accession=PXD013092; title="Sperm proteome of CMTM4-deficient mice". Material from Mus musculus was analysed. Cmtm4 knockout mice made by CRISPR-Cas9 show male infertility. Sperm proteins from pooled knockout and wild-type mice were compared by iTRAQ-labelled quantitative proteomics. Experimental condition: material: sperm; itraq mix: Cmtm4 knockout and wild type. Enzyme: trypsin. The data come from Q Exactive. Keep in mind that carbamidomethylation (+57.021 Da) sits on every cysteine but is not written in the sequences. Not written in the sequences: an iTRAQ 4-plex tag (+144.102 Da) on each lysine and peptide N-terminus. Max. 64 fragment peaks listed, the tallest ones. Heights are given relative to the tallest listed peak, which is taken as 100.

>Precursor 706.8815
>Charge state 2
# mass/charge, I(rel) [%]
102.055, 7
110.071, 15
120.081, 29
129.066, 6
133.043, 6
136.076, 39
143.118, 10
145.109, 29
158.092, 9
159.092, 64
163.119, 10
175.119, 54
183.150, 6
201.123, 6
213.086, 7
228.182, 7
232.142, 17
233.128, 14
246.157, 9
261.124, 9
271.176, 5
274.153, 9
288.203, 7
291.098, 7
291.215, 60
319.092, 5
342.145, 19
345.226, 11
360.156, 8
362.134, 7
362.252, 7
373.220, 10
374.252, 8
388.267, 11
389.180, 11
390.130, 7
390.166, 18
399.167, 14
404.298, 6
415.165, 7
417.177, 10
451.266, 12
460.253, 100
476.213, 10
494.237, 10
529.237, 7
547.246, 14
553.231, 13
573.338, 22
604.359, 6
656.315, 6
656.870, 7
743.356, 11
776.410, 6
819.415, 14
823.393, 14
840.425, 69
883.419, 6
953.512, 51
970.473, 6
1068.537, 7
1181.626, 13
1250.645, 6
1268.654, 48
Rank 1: SLDIPYEYLR
How sure: 98%
Other candidates: nothing close
Calculated monoisotopic mass: 1411.7469 Da
Share of listed intensity explained: 49%
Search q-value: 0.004
Residues whose order the peaks leave open: P5-E7
Assignments:
102.055: imm. E
136.076: imm. Y
145.109: intact tag
158.092: y1-NH3
175.119: y1
232.142: b1
233.128: internal PY-CO
261.124: internal PY
271.176: y2-NH3
288.203: y2
345.226: b2
390.166: internal PYE
451.266: y3
460.253: b3
553.231: internal PYEY
573.338: b4
823.393: y6-NH3
840.425: y6
953.512: y7
1068.537: y8
1181.626: y9